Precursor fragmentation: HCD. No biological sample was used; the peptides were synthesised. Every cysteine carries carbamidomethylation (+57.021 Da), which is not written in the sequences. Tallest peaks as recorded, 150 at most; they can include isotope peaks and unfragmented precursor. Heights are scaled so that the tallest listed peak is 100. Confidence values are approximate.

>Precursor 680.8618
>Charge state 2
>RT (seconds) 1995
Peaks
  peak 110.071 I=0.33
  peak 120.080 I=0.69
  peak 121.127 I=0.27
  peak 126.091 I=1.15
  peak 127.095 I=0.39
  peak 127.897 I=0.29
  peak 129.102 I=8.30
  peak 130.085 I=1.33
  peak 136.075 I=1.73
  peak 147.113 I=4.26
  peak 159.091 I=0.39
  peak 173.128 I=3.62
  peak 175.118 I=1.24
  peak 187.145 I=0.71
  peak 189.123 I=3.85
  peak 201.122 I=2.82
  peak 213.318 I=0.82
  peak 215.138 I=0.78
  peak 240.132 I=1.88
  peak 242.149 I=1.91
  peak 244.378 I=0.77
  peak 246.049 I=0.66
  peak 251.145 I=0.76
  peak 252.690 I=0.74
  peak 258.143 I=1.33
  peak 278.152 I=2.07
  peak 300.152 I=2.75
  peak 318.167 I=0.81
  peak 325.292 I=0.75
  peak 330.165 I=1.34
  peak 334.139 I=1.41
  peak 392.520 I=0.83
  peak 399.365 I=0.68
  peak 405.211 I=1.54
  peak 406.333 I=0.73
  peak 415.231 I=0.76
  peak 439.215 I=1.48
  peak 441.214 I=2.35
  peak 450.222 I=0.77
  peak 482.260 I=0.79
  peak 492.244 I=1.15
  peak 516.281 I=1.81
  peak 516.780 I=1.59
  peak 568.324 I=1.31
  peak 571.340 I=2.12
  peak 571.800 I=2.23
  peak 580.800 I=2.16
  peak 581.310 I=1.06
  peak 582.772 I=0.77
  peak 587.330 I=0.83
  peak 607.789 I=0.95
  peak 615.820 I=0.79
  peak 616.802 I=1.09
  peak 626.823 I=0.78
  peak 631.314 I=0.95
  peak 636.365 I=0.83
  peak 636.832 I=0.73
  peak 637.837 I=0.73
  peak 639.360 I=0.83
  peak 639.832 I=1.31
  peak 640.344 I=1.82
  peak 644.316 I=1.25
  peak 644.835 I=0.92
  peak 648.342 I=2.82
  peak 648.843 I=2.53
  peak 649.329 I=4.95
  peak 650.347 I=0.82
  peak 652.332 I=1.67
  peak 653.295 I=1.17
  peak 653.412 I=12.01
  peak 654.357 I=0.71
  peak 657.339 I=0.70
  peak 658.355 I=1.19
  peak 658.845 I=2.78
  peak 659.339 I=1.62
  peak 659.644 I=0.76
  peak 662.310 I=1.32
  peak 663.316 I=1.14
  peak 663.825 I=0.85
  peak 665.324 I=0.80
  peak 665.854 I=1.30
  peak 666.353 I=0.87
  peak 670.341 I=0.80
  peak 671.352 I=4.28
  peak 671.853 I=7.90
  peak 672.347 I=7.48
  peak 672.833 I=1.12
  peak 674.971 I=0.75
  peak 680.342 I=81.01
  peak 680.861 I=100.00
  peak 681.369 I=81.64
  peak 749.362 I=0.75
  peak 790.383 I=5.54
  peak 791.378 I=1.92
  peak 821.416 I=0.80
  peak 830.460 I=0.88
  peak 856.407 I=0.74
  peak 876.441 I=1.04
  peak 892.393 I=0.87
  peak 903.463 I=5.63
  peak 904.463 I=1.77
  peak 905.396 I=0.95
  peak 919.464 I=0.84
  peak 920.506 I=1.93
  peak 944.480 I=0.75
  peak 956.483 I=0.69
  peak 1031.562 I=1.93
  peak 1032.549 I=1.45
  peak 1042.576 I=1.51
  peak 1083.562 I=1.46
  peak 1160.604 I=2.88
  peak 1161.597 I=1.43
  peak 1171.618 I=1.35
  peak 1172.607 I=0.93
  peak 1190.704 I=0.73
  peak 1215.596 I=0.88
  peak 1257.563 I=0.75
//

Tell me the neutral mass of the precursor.
1359.709 Da [(m/z − 1.00728) × 2].

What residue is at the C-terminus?
The residue is lysine (K).

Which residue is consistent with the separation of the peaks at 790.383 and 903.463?
Delta = 113.080; match: leucine or isoleucine (L/I) (residue mass 113.084).

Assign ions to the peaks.
m/z 680.861: parent(2+)
m/z 129.102: y(1)-H2O
m/z 671.853: parent-H2O(2+)
m/z 903.463: y(7)
m/z 790.383: y(6)
m/z 147.113: y(1)
m/z 173.128: a(2)
m/z 1160.604: y(9)
m/z 201.122: b(2)
m/z 441.214: y(3)
m/z 571.800: y(9)-H2O(2+)
m/z 580.800: y(9)(2+)
m/z 571.340: b(5)
m/z 278.152: y(2)
m/z 920.506: b(8)
m/z 1031.562: y(8)
m/z 516.281: y(8)(2+)
m/z 904.463: y(7) isotope
m/z 136.075: imm Y
m/z 516.780: y(8)(2+) isotope
m/z 1083.562: b(9)
m/z 1161.597: y(9) isotope
m/z 330.165: b(3)
m/z 130.085: y(1)-NH3

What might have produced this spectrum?
SLEKISYVYMK
Match confidence: 0.99